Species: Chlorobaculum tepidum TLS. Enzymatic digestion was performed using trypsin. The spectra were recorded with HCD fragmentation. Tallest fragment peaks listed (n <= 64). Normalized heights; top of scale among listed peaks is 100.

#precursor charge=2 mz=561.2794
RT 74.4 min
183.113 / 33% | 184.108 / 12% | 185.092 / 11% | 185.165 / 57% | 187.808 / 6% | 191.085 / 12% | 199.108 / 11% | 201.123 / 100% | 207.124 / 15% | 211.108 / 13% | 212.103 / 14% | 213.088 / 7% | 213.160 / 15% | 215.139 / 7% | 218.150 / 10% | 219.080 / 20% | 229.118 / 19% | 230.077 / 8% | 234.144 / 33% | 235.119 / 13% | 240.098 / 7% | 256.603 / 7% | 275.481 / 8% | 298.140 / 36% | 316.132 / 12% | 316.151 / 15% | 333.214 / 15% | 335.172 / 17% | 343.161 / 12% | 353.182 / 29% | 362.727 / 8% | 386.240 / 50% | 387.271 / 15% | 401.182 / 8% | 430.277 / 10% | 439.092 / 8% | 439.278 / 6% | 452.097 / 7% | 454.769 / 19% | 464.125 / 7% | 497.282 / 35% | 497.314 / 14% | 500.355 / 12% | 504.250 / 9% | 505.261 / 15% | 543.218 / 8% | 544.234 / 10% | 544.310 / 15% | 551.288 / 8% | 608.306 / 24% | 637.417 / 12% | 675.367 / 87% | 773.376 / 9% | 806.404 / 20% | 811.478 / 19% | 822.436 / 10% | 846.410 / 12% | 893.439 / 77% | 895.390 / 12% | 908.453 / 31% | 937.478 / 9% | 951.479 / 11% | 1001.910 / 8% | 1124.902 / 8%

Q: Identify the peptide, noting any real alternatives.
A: EVSMLGGDVSK (prob. 99%)

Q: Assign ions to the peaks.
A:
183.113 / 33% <?> | 184.108 / 12% <?> | 185.092 / 11% <?> | 185.165 / 57% <?> | 187.808 / 6% <?> | 191.085 / 12% <?> | 199.108 / 11% <?> | 201.123 / 100% <a2> | 207.124 / 15% <?> | 211.108 / 13% <b2-H2O> | 212.103 / 14% <?> | 213.088 / 7% <?> | 213.160 / 15% <?> | 215.139 / 7% <?> | 218.150 / 10% <?> | 219.080 / 20% <?> | 229.118 / 19% <b2> | 230.077 / 8% <int. GGD> | 234.144 / 33% <y2> | 235.119 / 13% <?> | 240.098 / 7% <?> | 256.603 / 7% <?> | 275.481 / 8% <?> | 298.140 / 36% <b3-H2O> | 316.132 / 12% <?> | 316.151 / 15% <b3> | 333.214 / 15% <y3> | 335.172 / 17% <?> | 343.161 / 12% <int. LGGD> | 353.182 / 29% <?> | 362.727 / 8% <?> | 386.240 / 50% <?> | 387.271 / 15% <?> | 401.182 / 8% <?> | 430.277 / 10% <?> | 439.092 / 8% <?> | 439.278 / 6% <?> | 452.097 / 7% <?> | 454.769 / 19% <?> | 464.125 / 7% <?> | 497.282 / 35% <?> | 497.314 / 14% <?> | 500.355 / 12% <?> | 504.250 / 9% <?> | 505.261 / 15% <y5> | 543.218 / 8% <?> | 544.234 / 10% <?> | 544.310 / 15% <?> | 551.288 / 8% <?> | 608.306 / 24% <?> | 637.417 / 12% <?> | 675.367 / 87% <y7> | 773.376 / 9% <?> | 806.404 / 20% <y8> | 811.478 / 19% <?> | 822.436 / 10% <?> | 846.410 / 12% <?> | 893.439 / 77% <y9> | 895.390 / 12% <?> | 908.453 / 31% <?> | 937.478 / 9% <?> | 951.479 / 11% <?> | 1001.910 / 8% <?> | 1124.902 / 8% <?>

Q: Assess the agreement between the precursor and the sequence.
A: m/z calculated: 561.2790. Resulting error: +0.7 ppm.

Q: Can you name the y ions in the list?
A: y2, y3, y5, y7, y8 and y9.

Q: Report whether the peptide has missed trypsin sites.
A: Missed cleavages: none.

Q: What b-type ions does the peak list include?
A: b2 and b3.